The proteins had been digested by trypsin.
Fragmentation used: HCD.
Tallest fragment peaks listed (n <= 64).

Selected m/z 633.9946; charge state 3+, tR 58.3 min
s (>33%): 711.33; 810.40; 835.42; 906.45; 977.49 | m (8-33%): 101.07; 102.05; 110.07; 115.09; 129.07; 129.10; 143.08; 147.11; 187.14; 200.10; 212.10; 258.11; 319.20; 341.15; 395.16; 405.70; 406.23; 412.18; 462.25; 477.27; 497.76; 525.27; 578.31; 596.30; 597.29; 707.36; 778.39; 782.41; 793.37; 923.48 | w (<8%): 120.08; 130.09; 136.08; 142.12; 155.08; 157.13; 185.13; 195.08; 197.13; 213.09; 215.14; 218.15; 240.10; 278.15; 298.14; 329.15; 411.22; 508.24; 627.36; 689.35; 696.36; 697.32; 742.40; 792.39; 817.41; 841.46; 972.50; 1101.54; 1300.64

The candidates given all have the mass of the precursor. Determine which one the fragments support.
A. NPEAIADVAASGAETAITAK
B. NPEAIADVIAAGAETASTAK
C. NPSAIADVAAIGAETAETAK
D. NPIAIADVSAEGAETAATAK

Which one? B, NPEAIADVIAAGAETASTAK.

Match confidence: 0.99
Labelled peaks:
* 147.11 = y(1)
* 218.15 = y(2)
* 319.20 = y(3)
* 406.23 = y(4)
* 477.27 = y(5)
* 578.31 = y(6)
* 707.36 = y(7)
* 778.39 = y(8)
* 835.42 = y(9)
* 906.45 = y(10)
* 977.49 = y(11)
* 212.10 = b(2)
* 341.15 = b(3)
* 412.18 = b(4)
* 525.27 = b(5)
* 596.30 = b(6)
* 711.33 = b(7)
* 810.40 = b(8)
* 923.48 = b(9)
* 129.10 = y(1)-H2O
* 130.09 = y(1)-NH3
* 689.35 = y(7)-H2O
* 817.41 = y(9)-H2O
* 195.08 = b(2)-NH3
* 395.16 = b(4)-NH3
* 508.24 = b(5)-NH3
* 792.39 = b(8)-H2O
* 793.37 = b(8)-NH3
* 782.41 = a(8)
* 101.07 = int AG-CO
* 115.09 = int AA-CO
* 129.07 = int AG
* 143.08 = int AA
* 157.13 = int AI-CO
* 185.13 = int AI
* 200.10 = int AAG
* 240.10 = int GAE-H2O
* 258.11 = int GAE
* 298.14 = int PEA
* 329.15 = int AGAE
* 411.22 = int PEAI
* 597.29 = int PEAIAD
* 102.05 = E immonium
Another precursor seems to contribute: ITEQEAQEMVDHLVMK (3+), giving b(2) 215.14, y(2) 278.15, y(5) 627.36, y(6) 742.40, y(7) 841.46, y(8) 972.50, y(9) 1101.54, y(11) 1300.64